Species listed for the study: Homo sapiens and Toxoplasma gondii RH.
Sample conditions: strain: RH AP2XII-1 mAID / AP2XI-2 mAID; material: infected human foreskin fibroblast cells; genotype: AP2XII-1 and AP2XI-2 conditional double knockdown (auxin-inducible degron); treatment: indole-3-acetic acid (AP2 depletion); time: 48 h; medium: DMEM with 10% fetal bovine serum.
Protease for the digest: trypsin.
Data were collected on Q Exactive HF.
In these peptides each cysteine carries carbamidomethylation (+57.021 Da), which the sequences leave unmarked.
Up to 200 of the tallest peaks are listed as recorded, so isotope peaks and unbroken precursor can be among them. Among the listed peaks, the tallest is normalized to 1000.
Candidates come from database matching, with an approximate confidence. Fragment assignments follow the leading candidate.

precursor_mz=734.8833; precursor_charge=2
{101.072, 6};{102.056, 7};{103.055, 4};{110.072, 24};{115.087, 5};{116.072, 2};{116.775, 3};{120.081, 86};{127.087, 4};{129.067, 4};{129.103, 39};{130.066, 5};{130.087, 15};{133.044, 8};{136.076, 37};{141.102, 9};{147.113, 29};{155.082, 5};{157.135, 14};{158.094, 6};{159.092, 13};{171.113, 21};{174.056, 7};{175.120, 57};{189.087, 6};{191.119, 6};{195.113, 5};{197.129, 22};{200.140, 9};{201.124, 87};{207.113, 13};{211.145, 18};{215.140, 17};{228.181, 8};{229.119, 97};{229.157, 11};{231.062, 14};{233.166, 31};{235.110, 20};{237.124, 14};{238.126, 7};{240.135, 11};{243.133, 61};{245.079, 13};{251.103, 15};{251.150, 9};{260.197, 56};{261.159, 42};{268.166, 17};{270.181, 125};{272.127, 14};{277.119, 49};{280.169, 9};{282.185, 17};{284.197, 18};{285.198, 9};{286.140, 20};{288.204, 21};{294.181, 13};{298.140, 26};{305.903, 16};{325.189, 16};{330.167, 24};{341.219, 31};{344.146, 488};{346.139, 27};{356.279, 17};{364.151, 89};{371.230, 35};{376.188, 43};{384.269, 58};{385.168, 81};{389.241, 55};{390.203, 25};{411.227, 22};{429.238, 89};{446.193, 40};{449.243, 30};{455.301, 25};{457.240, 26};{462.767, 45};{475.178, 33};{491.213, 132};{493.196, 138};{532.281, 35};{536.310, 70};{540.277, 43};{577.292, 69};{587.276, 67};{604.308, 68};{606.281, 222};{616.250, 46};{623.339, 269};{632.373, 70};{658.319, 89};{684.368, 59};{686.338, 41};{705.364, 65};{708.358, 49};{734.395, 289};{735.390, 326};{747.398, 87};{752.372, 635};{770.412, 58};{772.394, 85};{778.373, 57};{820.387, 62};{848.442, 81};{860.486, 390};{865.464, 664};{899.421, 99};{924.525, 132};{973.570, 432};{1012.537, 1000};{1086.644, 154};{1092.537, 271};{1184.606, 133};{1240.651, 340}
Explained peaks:
147.113	y1+ +K
260.197	y2+ +I
389.241	y3+ +E
536.310	y4+ +F
623.339	y5+ +S
865.464	y7+ +IE
1012.537	y8+ +F
1240.651	y10+ +DL
229.119	b2+ +LD
344.146	b3+ +D
129.103	y1-H2O+
130.087	y1-NH3+
371.230	y3-H2O+
848.442	y7-NH3+
201.124	a2+
207.113	internal-SF-CO
215.140	internal-IE-CO
231.062	internal-DD
233.166	internal-LF-CO
235.110	internal-SF
243.133	internal-IE
261.159	internal-LF
277.119	internal-FE
330.167	internal-IES
346.139	internal-ESF-H2O
364.151	internal-ESF
376.188	internal-DLF
390.203	internal-FIE
491.213	internal-DDLF
493.196	internal-ESFE
102.056	Imm-E
120.081	Imm-F
Peptide candidates:
1) LDDLFIESFEIK: 99%
Mods: none
Formula: C69H105N13O22
Calculated monoisotopic mass: 1467.7497 Da
Bonds covered: 9 of 11
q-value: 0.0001
Protein: Pre-rRNA-processing protein PNO1 (BN1205_087040, B9Q2D7)
Protein positions: 198-209
Species: Toxoplasma gondii
Observed mass: 1467.752 Da
Residues the ladder does not order: L1-D2, I6-E7